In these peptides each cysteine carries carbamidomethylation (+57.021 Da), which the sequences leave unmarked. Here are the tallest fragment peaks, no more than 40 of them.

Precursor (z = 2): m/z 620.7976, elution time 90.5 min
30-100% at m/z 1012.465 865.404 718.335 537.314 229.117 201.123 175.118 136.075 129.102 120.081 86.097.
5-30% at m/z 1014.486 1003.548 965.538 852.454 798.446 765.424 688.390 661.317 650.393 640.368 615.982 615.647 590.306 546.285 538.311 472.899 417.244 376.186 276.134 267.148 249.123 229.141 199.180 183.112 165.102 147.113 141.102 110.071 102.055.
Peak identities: 86.10 = Imm-L/I, 102.06 = Imm-E, 120.08 = Imm-F, 175.12 = y1, 201.12 = a2, 229.12 = b2, 376.19 = b3, 417.24 = y3, 546.29 = y4, 661.32 = y5, 718.34 = y6, 865.40 = y7, 1012.47 = y8
Proposed peptide: VEFFGDEIER
ID confidence: 0.99
Alternative assignments: none
Modifications: none | Elemental formula: C56H81N13O19 | Theoretical neutral mass: 1239.5772 Da | Error: +2.8 ppm | Intensity explained: 59% | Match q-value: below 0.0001 | Taxon: Bacillus atrophaeus | Measured neutral mass: 1239.581 Da | Order not fixed by the main ion series: V1-E2, I8-E9

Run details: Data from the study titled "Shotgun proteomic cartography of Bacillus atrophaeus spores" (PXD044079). The origin of the sample is Bacillus atrophaeus ATCC 9372. The sample: strain: ATCC 9372; material: spores; extract: SDS-PAGE single band, trypsin digest. Peptides were generated by digestion with trypsin. Measurements were performed with Q Exactive HF as the instrument.